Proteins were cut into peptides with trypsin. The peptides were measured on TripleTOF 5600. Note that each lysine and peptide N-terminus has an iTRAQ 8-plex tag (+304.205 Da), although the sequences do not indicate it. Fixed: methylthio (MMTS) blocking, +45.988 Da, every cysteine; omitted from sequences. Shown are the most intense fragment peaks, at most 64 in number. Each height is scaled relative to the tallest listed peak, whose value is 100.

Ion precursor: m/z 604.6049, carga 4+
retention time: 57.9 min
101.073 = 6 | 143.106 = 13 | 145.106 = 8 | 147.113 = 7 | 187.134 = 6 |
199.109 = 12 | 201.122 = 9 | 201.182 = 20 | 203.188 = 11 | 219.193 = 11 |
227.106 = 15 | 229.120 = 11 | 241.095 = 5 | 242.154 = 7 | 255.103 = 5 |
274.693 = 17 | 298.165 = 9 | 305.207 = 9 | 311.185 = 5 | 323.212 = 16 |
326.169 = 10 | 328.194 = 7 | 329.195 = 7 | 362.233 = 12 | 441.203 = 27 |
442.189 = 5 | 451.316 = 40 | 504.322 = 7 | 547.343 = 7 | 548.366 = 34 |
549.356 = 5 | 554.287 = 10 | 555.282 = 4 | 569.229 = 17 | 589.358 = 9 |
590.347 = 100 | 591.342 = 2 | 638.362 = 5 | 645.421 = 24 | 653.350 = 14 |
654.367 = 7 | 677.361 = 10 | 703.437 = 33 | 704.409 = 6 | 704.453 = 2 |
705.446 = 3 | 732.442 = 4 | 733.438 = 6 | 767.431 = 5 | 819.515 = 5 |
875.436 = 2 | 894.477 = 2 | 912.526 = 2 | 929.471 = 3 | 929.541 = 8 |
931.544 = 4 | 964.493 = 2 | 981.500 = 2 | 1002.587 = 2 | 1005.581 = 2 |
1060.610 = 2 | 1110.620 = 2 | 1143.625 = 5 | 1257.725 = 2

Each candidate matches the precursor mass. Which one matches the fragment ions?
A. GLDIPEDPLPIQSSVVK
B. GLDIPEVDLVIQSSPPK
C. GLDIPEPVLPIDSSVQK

B, i.e. GLDIPEVDLVIQSSPPK.

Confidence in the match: 99%
Ion assignments: b3 (590.347), y1 (451.316), y2 (548.366), b4 (703.437), y3 (645.421), y2++ (274.693), y3++ (323.212), internal-PEVDLV (653.350), b1 (362.233), internal-DIP (326.169), b6 (929.541), b8 (1143.625), y4 (732.442), y7 (1060.610)